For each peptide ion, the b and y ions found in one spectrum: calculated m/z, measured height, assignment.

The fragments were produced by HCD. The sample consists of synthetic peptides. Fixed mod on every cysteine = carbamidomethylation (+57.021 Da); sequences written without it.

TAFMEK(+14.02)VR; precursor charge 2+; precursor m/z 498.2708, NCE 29
```text
173.0921 | 25% b2
175.1190 | 16% y1
274.1874 | 3% y2
320.1605 | 16% b3
338.6942 | 9% y5 2+
412.2284 | 100% y6 2+
416.2980 | 12% y3
447.7469 | 32% y7 2+
545.3406 | 24% y4
676.3810 | 46% y5
821.4226 | 4% b7
823.4495 | 60% y6
894.4866 | 7% y7
```

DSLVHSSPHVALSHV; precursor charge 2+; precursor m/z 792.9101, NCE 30
```text
203.0663 | 12% b2
255.1452 | 81% y2
316.1503 | 52% b3
342.1772 | 59% y3
415.2187 | 19% b4
455.2613 | 20% y4
480.7303 | 19% b9 2+
517.2749 | 2% y10 2+
526.2984 | 45% y5
530.2645 | 18% b10 2+
552.2776 | 53% b5
565.7831 | 33% b11 2+
585.8044 | 100% y11 2+
622.3251 | 13% b12 2+
625.3668 | 15% y6
635.3386 | 27% y12 2+
639.3097 | 30% b6
665.8411 | 14% b13 2+
691.8806 | 8% y13 2+
726.3417 | 21% b7
734.3706 | 20% b14 2+
735.3966 | 18% y14 2+
762.4257 | 12% y7
823.3945 | 3% b8
859.4785 | 45% y8
946.5105 | 30% y9
960.4534 | 19% b9
1033.5425 | 67% y10
1059.5217 | 19% b10
1130.5588 | 20% b11
1170.6014 | 62% y11
1243.6429 | 22% b12
1269.6698 | 7% y12
1330.6750 | 14% b13
```

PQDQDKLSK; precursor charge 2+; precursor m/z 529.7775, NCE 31
```text
147.1128 | 24% y1
226.1186 | 58% b2
234.1448 | 43% y2
341.1456 | 17% b3
347.2289 | 14% y3
456.7247 | 12% b8 2+
469.2041 | 6% b4
475.3239 | 24% y4
481.2511 | 25% y8 2+
584.2311 | 23% b5
590.3508 | 9% y5
712.3260 | 20% b6
718.4094 | 15% y6
825.4101 | 21% b7
833.4363 | 100% y7
912.4421 | 18% b8
961.4949 | 43% y8
```

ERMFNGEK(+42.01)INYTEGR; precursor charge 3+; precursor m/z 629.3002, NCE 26
```text
232.1404 | 9% y2
286.1510 | 2% b2
313.1506 | 2% y5 2+
361.1830 | 8% y3
370.1721 | 2% y6 2+
417.1915 | 2% b3
426.7141 | 4% y7 2+
462.2307 | 34% y4
511.7669 | 5% y8 2+
517.7398 | 18% b8 2+
564.2599 | 7% b4
625.2940 | 35% y5
678.3028 | 12% b5
712.8350 | 6% b11 2+
735.3243 | 10% b6
739.3369 | 100% y6
852.4210 | 42% y7
864.3669 | 37% b7
1022.5266 | 11% y8
1034.4724 | 37% b8
1147.5564 | 10% b9
1261.5994 | 2% b10
```

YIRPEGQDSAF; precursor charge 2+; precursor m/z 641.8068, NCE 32
```text
166.0863 | 100% y1
237.1234 | 34% y2
277.1547 | 12% b2
422.7192 | 8% b7 2+
433.2558 | 43% b3
480.2327 | 17% b8 2+
523.7487 | 28% b9 2+
659.3511 | 24% b5
716.3726 | 15% b6
844.4312 | 36% b7
959.4581 | 81% b8
1006.4589 | 17% y9
1046.4901 | 53% b9
1117.5272 | 52% b10
```